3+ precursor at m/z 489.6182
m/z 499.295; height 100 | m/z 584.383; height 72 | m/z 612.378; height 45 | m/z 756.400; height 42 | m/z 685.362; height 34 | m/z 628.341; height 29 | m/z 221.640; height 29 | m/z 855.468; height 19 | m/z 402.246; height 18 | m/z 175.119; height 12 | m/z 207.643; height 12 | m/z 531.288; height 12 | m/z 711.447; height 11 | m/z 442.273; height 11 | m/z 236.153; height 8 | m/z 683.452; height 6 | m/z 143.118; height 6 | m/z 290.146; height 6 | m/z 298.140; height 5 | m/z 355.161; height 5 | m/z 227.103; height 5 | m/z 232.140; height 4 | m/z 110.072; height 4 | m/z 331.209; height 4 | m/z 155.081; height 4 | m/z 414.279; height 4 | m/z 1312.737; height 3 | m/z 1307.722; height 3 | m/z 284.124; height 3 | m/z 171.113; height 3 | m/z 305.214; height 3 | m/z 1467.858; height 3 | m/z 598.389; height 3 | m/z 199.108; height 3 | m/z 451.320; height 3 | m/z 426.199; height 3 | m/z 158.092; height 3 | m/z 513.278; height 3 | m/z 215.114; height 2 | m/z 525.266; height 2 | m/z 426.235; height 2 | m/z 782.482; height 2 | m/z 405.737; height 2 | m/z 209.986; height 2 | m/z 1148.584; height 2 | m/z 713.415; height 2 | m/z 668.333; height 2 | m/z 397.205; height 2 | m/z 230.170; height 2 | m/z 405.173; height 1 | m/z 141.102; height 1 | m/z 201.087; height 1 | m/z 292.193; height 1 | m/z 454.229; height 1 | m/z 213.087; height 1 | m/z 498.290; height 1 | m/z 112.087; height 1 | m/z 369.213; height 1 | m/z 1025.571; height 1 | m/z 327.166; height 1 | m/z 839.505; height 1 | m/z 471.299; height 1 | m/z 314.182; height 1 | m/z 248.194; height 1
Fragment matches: y1 = 175.119, y2 = 232.140, y3 = 331.209, y4 = 402.246, y5 = 531.288, y6 = 628.341, y7 = 685.362, y8 = 756.400, y9 = 855.468, y11 = 1025.571, b1 = 442.273, b1^2 = 221.640, b2 = 499.295, b3 = 612.378, b4 = 711.447, b5 = 782.482, b6 = 839.505, y1-17 = 158.092, y2-17 = 215.114, y3-17 = 314.182, y7-17 = 668.333, a1 = 414.279, a2 = 471.299, a3 = 584.383, a4 = 683.452, internal GI-28 = 143.118, internal GP = 155.081, internal GI = 171.113, internal PE-28 = 199.108, internal EA = 201.087, internal PE = 227.103, internal GPE = 284.124, internal PEA = 298.140, internal AGPE = 355.161, internal PEAV = 397.205, internal PEAVG = 454.229, Imm-H = 110.072, Imm-R-17 = 112.087, tag ion = 305.214
Sequences that fit:
1) (+304.21)-HGIVAGPEAVGR, 99%
PTMs: a TMTpro tag on the N-terminus
Monoisotopic mass: 1465.8326 Da
Source protein: ADP-ribosylation factor-like protein 6-interacting protein 6 isoform X1 (ARL6IP6, A0A9F5J1N3)
Protein's organism: Python bivittatus

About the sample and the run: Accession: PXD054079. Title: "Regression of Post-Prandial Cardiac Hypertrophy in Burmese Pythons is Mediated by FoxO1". The sample was obtained from Python bivittatus. Sample conditions: material: heart ventricle tissue; mixed: pooled feeding timepoints (TMT multiplex). Proteolysis was carried out with trypsin. Instrument for these spectra: Q Exactive HF-X. Where isotope peaks gave a fragment's charge, it was converted to its singly charged m/z.